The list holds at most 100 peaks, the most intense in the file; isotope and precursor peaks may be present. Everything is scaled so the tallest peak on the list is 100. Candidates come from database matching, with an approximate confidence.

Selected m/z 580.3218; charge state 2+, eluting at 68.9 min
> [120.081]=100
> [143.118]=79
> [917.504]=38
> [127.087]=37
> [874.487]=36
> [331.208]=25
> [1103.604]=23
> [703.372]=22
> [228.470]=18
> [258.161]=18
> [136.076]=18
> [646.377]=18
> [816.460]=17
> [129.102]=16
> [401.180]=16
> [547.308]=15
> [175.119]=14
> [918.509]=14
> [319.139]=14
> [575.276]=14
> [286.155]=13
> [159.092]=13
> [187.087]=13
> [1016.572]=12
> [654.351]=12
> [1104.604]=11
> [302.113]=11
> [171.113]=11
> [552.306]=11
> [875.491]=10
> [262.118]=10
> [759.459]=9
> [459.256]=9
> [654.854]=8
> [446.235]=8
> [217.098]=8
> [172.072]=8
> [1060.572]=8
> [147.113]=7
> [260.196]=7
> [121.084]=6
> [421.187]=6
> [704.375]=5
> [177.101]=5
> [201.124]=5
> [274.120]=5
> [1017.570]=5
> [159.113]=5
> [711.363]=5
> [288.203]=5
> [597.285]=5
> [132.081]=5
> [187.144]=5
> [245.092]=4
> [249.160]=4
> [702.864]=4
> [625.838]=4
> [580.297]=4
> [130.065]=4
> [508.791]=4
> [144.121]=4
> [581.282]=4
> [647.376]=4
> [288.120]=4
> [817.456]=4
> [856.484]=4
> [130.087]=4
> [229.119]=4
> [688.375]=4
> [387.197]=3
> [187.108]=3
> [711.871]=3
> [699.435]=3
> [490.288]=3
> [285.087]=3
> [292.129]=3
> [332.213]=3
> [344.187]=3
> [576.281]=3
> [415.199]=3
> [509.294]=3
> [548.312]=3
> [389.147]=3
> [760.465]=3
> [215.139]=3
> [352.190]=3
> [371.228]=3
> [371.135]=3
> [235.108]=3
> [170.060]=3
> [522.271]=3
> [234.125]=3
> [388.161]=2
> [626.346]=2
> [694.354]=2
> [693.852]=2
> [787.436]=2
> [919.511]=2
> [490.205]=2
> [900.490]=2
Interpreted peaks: y1 (147.113), y2 (260.196), y4 (490.288), y5 (547.308), y6 (646.377), y7 (759.459), y8 (874.487), y9 (1060.572), b2 (286.155), b3 (401.180), y1-H2O (129.102), y1-NH3 (130.087), y3-H2O (371.228), y8-H2O (856.484), y9-NH3++ (522.271), a2 (258.161), immonium W (159.092), y5 M+1 (548.312), y6 M+1 (647.376), y7 M+1 (760.465), y8 M+1 (875.491)
Top candidate: VWDIVGTELK (99%)
Monoisotopic mass: 1158.6285 Da; Error: +0.5 ppm; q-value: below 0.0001
Probable co-eluting peptide: GIFNGFSVTLKEDGVR (3+), giving b2 (171.113), y1 (175.119), y3 (331.208), y4 (446.235), y5 (575.276), y6 (703.372), y7 (816.460), y8 (917.504), y9 (1016.572), y10 (1103.604)

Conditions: Sample species: Homo sapiens. Experimental condition: strain: HEK-293T; material: nuclear extract; extract: mNeonGreen-Trap immunoprecipitation. Digestion: trypsin. Fragmentation by HCD; spectra measured on Orbitrap Exploris 480.